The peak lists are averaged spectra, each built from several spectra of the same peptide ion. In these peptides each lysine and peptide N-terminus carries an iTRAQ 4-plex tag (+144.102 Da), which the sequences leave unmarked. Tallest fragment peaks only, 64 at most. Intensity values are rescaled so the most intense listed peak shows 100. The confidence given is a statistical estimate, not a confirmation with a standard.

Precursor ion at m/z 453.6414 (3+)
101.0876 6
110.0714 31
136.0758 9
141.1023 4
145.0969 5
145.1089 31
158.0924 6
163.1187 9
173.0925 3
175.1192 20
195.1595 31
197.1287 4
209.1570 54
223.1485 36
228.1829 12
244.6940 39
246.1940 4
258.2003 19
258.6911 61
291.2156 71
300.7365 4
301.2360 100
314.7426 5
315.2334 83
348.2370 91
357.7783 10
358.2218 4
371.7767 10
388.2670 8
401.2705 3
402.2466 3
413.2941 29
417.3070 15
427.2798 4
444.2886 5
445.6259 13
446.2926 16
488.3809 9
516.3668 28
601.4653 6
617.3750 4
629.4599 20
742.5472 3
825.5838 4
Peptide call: KVLITAPGK - 50%; else KVIITAPGK - 50%
Fragment annotation for the first candidate:
y1	291.2156
y2	348.2370
y3++	223.1485
y5	617.3750
b1	417.3070
b1++	209.1570
b2++	258.6911
b3	629.4599
b3++	315.2334
b4	742.5472
b4++	371.7767
y3-H2O	427.2798
b5-H2O	825.5838
b5-H2O++	413.2941
a2	488.3809
a3	601.4653
TA-CO internal	145.0969
TA internal	173.0925
whole tag	145.1089

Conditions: This one is from Arabidopsis thaliana. Fragmentation type: HCD.